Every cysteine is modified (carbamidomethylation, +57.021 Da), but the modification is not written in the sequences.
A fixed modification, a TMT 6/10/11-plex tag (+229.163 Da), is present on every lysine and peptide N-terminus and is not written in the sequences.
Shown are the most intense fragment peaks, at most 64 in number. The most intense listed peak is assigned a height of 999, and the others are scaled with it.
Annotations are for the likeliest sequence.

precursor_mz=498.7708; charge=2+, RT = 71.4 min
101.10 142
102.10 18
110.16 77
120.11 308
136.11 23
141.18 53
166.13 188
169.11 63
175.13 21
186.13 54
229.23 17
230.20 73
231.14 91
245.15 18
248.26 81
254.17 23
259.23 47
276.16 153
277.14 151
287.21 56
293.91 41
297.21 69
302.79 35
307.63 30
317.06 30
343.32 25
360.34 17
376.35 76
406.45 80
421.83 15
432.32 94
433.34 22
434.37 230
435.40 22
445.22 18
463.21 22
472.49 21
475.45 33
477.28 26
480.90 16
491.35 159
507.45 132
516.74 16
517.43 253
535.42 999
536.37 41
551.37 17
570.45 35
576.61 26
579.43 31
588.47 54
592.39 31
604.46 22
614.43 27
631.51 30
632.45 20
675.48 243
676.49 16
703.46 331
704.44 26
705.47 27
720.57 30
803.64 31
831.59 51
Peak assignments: imm F (120.11), y1 (166.13), a1 (259.23), y2-H2O (276.16), b1 (287.21), b2 (434.37), b2 isotope (435.40), a3 (507.45), b3-H2O (517.43), b3 (535.42), b3 isotope (536.37), a4 (604.46), b4-H2O (614.43), a5 (675.48), b5 (703.46), b5 isotope (704.44), b6 (831.59)
Top hit: GFTPAQF - 99%
Modifications: only the fixed ones
Molecular formula: C45[13C]4H70N9[15N]O12
Error: -0.9 ppm
Explained intensity: 60%
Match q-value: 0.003
Peptide ends: one end was not made by the enzyme

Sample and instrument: The material is from Homo sapiens. Protease used: trypsin. Instrument: Orbitrap Fusion; fragmentation: HCD. MS2 resolution: low (0.5 m/z tolerance).